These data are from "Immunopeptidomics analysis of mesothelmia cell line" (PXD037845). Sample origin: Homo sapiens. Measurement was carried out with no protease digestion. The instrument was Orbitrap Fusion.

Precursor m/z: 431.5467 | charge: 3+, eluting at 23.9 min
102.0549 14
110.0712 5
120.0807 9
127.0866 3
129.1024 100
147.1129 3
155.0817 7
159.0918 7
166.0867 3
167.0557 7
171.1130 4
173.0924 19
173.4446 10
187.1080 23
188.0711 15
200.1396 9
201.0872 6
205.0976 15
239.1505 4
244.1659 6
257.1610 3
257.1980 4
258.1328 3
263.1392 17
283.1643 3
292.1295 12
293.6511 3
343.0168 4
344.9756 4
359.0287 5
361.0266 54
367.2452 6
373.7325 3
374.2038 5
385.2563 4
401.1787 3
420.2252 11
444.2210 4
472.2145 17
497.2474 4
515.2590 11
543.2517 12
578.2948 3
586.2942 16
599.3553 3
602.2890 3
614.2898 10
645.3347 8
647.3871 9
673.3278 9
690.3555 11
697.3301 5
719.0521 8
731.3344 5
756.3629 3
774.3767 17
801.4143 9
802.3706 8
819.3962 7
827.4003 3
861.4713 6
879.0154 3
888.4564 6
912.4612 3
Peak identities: y1 +W = 205.0976, y2 +S = 292.1295, y3 +K = 420.2252, y5 +SA = 578.2948, b2 +AE = 201.0872, b4 +DR = 472.2145, b5 +A = 543.2517, b6 +A = 614.2898, b8 +TS = 802.3706, y11-H2O++ = 602.2890, b7-H2O = 697.3301, a2 = 173.0924, a4 = 444.2210, a5 = 515.2590, a6 = 586.2942, a8 = 774.3767, int SAKS = 374.2038, int EDR = 401.1787, imm. E = 102.0549, imm. W = 159.0918
Sequence: AEDRAATSAKSW (very strong)
Formula: C54H85N17O20
Bonds covered: 9 of 11
Source protein: Peroxisomal membrane protein PEX13 (PEX13, Q92968)
Protein positions: 223-234
Protein's organism: Homo sapiens
Order not fixed by the main ion series: A1-E2, D3-R4